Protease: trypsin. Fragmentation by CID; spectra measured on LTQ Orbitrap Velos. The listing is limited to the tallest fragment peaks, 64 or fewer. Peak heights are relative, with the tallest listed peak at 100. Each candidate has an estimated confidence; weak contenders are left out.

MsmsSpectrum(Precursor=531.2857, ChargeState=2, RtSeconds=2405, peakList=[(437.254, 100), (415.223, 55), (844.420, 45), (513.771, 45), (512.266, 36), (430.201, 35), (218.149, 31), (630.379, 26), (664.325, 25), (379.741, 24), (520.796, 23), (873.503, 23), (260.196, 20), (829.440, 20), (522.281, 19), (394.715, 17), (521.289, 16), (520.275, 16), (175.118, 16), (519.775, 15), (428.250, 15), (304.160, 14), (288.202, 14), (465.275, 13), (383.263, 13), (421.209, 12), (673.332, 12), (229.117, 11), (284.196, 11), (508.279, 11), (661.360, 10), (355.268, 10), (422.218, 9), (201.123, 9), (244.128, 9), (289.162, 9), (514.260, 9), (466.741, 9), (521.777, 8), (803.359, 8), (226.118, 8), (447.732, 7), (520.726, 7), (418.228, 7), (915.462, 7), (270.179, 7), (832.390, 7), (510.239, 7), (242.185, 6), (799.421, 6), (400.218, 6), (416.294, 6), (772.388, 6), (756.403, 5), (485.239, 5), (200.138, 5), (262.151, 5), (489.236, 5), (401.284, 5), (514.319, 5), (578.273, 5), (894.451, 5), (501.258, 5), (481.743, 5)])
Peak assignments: y(2)-H2O at 200.138, y(2)-NH3 at 201.123, y(2) at 218.149, internal VLA at 284.196, y(7)²⁺ at 379.741, y(4)-H2O at 400.218, y(4) at 418.228, y(8)-H2O²⁺ at 428.250, y(8)²⁺ at 437.254, prec-H2O²⁺ at 522.281, y(6) at 630.379, b(8) at 844.420, y(8) at 873.503, b(9) at 915.462
Matches:
1. GMN(deam)KVLAEAK (confident, 99%)
Modifications: deamidation on N3 | Elemental formula: C45H80N12O15S | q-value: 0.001 | Observed mass: 1060.557 Da | Order taken from the database: G1-M2, V5-L6, A7-E8